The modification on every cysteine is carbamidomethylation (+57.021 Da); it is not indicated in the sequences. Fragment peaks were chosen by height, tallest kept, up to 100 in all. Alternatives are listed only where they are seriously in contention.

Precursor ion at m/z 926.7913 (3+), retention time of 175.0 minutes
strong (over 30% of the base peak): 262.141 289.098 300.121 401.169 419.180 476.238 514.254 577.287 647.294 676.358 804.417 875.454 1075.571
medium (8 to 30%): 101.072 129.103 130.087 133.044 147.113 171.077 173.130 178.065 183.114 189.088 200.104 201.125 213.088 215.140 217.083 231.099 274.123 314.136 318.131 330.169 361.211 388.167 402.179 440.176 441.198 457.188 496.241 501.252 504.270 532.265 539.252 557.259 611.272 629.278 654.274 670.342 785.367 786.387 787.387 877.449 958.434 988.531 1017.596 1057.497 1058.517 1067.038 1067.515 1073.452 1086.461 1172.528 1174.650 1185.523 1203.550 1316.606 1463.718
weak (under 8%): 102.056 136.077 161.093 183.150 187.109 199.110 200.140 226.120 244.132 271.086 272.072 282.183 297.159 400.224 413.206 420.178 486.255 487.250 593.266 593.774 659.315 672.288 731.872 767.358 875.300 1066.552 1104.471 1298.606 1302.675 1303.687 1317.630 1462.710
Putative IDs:
  TSETIN(+0.98)PTDGSVICQVSLAQVTDVDK (99%)
Chemical formula: C115H192N30O47S | Theoretical neutral mass: 2777.3277 Da | Error: +8.8 ppm | Intensity explained: 77% | Protein match: Cytosolic 10-formyltetrahydrofolate dehydrogenase (ALDH1L1, O75891) | Organism: Homo sapiens | Residues whose order the peaks leave open: T1-S2, P7-S11, C14-Q15
Ion assignments: imm. Q = 101.072 | imm. E = 102.056 | y(1)-H2O = 129.103 | y(1)-NH3 = 130.087 | imm. C(cam) = 133.044 | y(1) = 147.113 | a(2) = 161.093 | b(2)-H2O = 171.077 | SL-CO internal = 173.130 | SL-H2O internal = 183.114 | SV internal = 187.109 | b(2) = 189.088 | PT internal = 199.110 | AQ internal = 200.104 | SL internal = 201.125 | N(+0.98)P internal = 213.088 | TI internal = 215.140 | SE internal = 217.083 | ET internal = 231.099 | y(2)-H2O = 244.132 | y(2) = 262.141 | IC internal = 274.123 | CQ internal = 289.098 | b(3)-H2O = 300.121 | N(+0.98)PT internal = 314.136 | b(3) = 318.131 | y(6)-NH3(2+) = 330.169 | y(3) = 361.211 | CQV internal = 388.167 | SLAQ internal = 400.224 | b(4)-H2O = 401.169 | b(4) = 419.180 | y(4) = 476.238 | y(9)-NH3(2+) = 486.255 | VICQ internal = 501.252 | a(5) = 504.270 | b(5)-H2O = 514.254 | b(5) = 532.265 | PTDGSV internal = 557.259 | y(5) = 577.287 | b(6)-H2O = 629.278 | b(6) = 647.294 | y(6) = 676.358 | y(13)(2+) = 731.872 | y(7)-NH3 = 787.387 | y(7) = 804.417 | y(8) = 875.454 | y(9) = 988.531 | y(20)(2+) = 1066.552 | y(10) = 1075.571 | b(11)-H2O = 1086.461 | b(11) = 1104.471 | y(11) = 1174.650 | b(12)-H2O = 1185.523 | b(12) = 1203.550 | b(13)-H2O = 1298.606 | y(13) = 1462.710

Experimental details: In terms of species, the sample is from Homo sapiens. Recorded for this sample: method: Q Exactive, LC-MS/MS. Proteolytic enzyme: trypsin. Peptides were fragmented with HCD.